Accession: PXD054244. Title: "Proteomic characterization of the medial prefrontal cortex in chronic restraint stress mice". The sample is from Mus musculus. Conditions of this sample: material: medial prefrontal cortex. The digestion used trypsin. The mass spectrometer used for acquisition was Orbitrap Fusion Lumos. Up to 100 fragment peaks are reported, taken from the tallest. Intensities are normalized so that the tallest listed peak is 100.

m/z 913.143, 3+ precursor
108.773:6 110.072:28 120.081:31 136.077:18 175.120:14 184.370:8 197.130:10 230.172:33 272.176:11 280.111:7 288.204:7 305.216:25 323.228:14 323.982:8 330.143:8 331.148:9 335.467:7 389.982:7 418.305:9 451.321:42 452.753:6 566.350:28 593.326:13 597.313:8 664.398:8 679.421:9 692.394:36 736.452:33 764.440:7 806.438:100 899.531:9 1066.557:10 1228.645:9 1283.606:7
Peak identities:
y1 +K[TMTpro] 451.321
y2 +D 566.350
y4 +GL 736.452
y5 +Y 899.531
y8 +EEA 1228.645
b4 593.326
b5 +V 692.394
b6 +N 806.438
b8 +PY 1066.557
b10 +C[Carbamidomethyl]G 1283.606
a5 664.398
imm(Y) 136.077
tag ion 305.216
Best candidate: [TMTpro]-SGSGVNPYC[Carbamidomethyl]GLIEEAYGLDK[TMTpro]
Conf.: 99%
Formula: C108[13C]14H191N25[15N]4O39S
Intensity explained: 58%
Backbone bonds with an ion: 10 of 19
Protein match: Importin subunit alpha-7 (Kpna6, O35345)
Residues: 459-478
Species: Mus musculus
Order taken from the database: S1-G4, P7-Y8, C9-G10, E13-A15, G17-L18